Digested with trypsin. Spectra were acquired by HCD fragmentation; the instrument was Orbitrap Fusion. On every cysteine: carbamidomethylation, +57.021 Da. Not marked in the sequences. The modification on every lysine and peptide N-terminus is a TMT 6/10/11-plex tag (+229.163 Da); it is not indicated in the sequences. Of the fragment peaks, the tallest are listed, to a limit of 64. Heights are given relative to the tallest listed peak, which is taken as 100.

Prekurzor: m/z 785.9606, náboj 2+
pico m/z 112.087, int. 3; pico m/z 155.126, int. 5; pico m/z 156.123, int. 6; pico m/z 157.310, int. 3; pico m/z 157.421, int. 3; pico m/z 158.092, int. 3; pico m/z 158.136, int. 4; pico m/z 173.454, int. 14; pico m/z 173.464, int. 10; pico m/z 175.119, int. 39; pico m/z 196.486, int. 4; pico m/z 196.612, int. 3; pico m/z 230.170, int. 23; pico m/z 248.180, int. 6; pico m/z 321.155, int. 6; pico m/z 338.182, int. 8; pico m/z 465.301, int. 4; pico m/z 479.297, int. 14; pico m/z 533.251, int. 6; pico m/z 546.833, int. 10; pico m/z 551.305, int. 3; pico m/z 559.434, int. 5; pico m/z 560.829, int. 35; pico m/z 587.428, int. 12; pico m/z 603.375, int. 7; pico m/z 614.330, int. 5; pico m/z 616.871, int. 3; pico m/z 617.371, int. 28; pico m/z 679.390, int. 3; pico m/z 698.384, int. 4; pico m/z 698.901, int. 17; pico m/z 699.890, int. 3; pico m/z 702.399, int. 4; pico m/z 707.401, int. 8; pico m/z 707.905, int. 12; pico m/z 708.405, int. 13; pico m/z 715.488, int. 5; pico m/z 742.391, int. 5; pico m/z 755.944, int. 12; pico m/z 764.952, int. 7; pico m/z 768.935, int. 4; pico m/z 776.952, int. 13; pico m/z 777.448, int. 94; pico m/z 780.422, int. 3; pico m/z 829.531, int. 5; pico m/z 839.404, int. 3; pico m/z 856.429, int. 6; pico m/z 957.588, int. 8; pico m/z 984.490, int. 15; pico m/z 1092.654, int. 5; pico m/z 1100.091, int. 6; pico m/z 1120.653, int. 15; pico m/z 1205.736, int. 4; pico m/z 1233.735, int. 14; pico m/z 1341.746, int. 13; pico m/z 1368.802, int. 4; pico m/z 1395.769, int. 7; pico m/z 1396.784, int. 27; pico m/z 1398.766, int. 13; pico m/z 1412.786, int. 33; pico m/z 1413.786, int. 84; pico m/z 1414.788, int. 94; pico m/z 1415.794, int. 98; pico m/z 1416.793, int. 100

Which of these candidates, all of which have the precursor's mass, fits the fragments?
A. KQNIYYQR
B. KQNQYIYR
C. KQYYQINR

Candidate B, KQNQYIYR.

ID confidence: very strong, 99%
Ions assigned:
112.087 → immonium R-NH3
158.092 → y1-NH3
175.119 → y1
230.170 → cleaved tag
321.155 → y2-NH3
338.182 → y2
479.297 → b4^2
559.434 → a1
560.829 → b5^2
587.428 → b1
614.330 → y4
617.371 → b6^2
698.901 → b7^2
715.488 → b2
742.391 → y5
776.952 → prec-H2O^2
777.448 → prec-NH3^2
829.531 → b3
839.404 → y6-NH3
856.429 → y6
957.588 → b4
984.490 → y7
1092.654 → a5
1120.653 → b5
1205.736 → a6
1233.735 → b6